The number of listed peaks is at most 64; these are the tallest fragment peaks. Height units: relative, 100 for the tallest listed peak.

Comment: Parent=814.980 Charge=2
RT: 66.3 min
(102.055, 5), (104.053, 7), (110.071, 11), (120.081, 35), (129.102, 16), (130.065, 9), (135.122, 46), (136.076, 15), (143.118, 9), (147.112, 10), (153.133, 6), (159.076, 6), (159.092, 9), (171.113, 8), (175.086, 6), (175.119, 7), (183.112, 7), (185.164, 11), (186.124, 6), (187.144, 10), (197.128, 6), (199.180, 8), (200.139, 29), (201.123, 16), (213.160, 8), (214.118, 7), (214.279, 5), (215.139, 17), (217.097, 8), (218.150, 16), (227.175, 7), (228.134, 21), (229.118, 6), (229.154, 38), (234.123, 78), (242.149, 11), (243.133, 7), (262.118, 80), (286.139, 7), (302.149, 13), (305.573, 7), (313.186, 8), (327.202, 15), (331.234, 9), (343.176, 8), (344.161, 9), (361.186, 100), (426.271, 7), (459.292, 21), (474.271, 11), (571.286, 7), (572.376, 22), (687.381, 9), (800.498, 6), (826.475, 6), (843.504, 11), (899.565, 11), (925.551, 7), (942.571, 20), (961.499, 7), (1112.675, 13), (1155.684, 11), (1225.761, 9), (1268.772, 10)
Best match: NFVINVVNR[+0.9840]LGAIAK (99%)
Modified residues: citrullination on R9
Elemental formula: C74H125N21O20
Calculated mass: 1627.9410 Da
Share of listed intensity explained: 67%
Bonds covered: 10 of 14
From protein: Collagen alpha-2(VI) chain (Col6a2, Q02788)
Residues: 651-665
Species: Mus musculus
Measured neutral mass: 1627.945 Da
Explained peaks: 120.08 = immonium F; 129.10 = y1-H2O; 143.12 = internal LG-CO; 147.11 = y1; 171.11 = internal LG; 185.16 = internal VI-CO; 186.12 = internal NV-CO; 200.14 = y2-H2O; 201.12 = y2-NH3; 213.16 = internal VI; 214.12 = internal NV; 218.15 = y2; 228.13 = internal IN; 234.12 = a2; 242.15 = internal LGA; 262.12 = b2; 313.19 = internal NVV; 327.20 = internal VIN; 331.23 = y3; 343.18 = b3-H2O; 344.16 = b3-NH3; 361.19 = b3; 426.27 = internal VINV; 459.29 = y5; 474.27 = b4; 571.29 = b5-NH3; 572.38 = y6; 687.38 = b6; 826.48 = y8-NH3; 843.50 = y8; 925.55 = y9-NH3; 942.57 = y9; 1155.68 = y11; 1268.77 = y12

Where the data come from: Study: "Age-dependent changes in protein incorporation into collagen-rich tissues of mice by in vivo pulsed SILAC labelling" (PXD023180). Species sampled: Mus musculus. The sample: treatment: pulsed SILAC heavy lysine diet. The peptides result from digestion with trypsin. Ions fragmented via HCD.